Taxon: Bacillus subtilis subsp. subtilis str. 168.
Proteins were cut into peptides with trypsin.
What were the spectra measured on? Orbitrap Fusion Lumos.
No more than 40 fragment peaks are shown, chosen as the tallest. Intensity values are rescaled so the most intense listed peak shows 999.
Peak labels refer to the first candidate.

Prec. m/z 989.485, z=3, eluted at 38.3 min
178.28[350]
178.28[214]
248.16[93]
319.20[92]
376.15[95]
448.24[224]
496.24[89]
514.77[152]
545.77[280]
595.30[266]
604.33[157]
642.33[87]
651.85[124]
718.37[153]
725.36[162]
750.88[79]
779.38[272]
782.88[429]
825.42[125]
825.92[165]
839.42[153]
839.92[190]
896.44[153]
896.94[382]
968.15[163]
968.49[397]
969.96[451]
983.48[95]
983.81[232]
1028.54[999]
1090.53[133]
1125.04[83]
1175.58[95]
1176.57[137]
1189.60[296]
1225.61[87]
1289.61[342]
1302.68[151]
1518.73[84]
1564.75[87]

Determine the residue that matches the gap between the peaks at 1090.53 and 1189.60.
The spacing comes out at 99.07. That corresponds to valine (V), residue mass 99.07.

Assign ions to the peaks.
248.16: y2 | 319.20: y3 | 376.15: internal-IM(+15.99)D | 448.24: y4 | 496.24: b8++ | 514.77: y10++ | 545.77: b9++ | 595.30: b10++ | 604.33: y6 | 642.33: b5 | 651.85: b11++ | 718.37: y7 | 725.36: b12++ | 779.38: b6 | 782.88: b13++ | 839.42: b14++ | 839.92: b14++ isotope | 896.44: b15++ | 968.15: p-CH4SO+++ | 968.49: p-CH4SO+++ isotope | 969.96: b16++ | 983.48: p-H2O+++ | 983.81: p-NH3+++ | 1028.54: y10 | 1090.53: b9 | 1125.04: b19++ | 1175.58: y11 | 1176.57: y11 isotope | 1189.60: b10 | 1225.61: y12-CH4SO | 1289.61: y12 | 1302.68: b11 | 1564.75: b13

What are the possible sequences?
IVEHYHPDVVIM(+15.99)DINM(+15.99)PNVNGVEATK
Est. probability: 99%

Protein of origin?
Transcriptional regulatory protein DegU (degU, P13800), residues 44 to 69.

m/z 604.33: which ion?
Ion: y6. m/z: 604.33. Corresponds to the last 6 residues (GVEATK), charge 1+.

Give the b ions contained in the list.
b5, b6, b8, b9, b10, b11, b12, b13, b14, b15, b16 and b19.